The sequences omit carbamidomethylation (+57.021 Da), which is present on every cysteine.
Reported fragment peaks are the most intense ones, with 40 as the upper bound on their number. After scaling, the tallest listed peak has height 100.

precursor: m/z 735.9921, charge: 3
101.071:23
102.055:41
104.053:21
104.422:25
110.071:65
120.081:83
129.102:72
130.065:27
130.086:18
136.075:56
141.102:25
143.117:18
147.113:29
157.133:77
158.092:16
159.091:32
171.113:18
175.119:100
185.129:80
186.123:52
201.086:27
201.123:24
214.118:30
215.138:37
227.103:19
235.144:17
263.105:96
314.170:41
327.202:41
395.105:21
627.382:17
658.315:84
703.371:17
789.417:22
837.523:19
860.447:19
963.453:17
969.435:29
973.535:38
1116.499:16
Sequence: LAELDGGESSMFSSHPSSPDR, probability 0.90
Mods: none | Molecular formula: C91H140N26O36S | Mass error: -4.5 ppm | Share of listed intensity explained: 45% | Species: Bordetella bronchiseptica | Neutral mass: 2204.954 Da | Residues whose order the peaks leave open: L1-A2, L4-M11, S13-H15, P16-D20
Annotated peaks: y1+ at 175.119, y6+ at 658.315, y9+ at 969.435, y10+ at 1116.499, b2+ at 185.129, b3+ at 314.170, y1-NH3+ at 158.092, a2+ at 157.133, internal AE at 201.086, imm(E) at 102.055, imm(M) at 104.053, imm(H) at 110.071, imm(F) at 120.081

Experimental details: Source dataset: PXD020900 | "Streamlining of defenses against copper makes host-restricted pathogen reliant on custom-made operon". Species sampled: Bordetella bronchiseptica. Sample details: material: cells; medium: Stainer-Scholte medium. The proteins underwent trypsin digestion. Tandem mass spectra were obtained on Q Exactive.